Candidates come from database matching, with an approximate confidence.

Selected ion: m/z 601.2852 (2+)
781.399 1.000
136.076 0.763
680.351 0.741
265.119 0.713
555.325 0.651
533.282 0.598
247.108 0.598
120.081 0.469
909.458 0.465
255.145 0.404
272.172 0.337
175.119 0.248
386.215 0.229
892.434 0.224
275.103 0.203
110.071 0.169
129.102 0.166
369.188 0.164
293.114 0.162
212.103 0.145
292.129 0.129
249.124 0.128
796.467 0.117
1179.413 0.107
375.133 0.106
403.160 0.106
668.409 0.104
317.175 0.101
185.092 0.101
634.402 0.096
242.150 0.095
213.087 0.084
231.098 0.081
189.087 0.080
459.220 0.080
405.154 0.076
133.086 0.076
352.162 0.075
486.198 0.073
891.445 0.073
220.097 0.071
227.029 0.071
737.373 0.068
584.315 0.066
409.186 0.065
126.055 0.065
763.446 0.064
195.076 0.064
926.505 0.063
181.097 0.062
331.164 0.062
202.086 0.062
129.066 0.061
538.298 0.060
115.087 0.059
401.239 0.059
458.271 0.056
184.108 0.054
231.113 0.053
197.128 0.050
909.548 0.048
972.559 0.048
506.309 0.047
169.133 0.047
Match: EYQTFFNPR
Chance of being right: 99%
Modifications: none
Formula: C56H76N14O16
Calculated monoisotopic mass: 1200.5564 Da
Precursor mass error: -0.4 ppm
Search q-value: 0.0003
Protein match: Prothrombin (F2, P00734)
Matched peaks:
175.119  y1
272.172  y2
386.215  y3
533.282  y4
680.351  y5
781.399  y6
909.458  y7
293.114  b2
255.145  y2-NH3
369.188  y3-NH3
891.445  y7-H2O
892.434  y7-NH3
275.103  b2-H2O
403.160  b3-H2O
265.119  a2
184.108  int. NP-CO
212.103  int. NP
231.113  int. TF-H2O
249.124  int. TF
292.129  int. YQ
409.186  int. FFN
120.081  imm. F
136.076  imm. Y

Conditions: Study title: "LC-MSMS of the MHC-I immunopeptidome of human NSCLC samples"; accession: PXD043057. The sample originates from Homo sapiens. No digest: the peptides were measured without adding a protease. Acquisition instrument: orbitrap.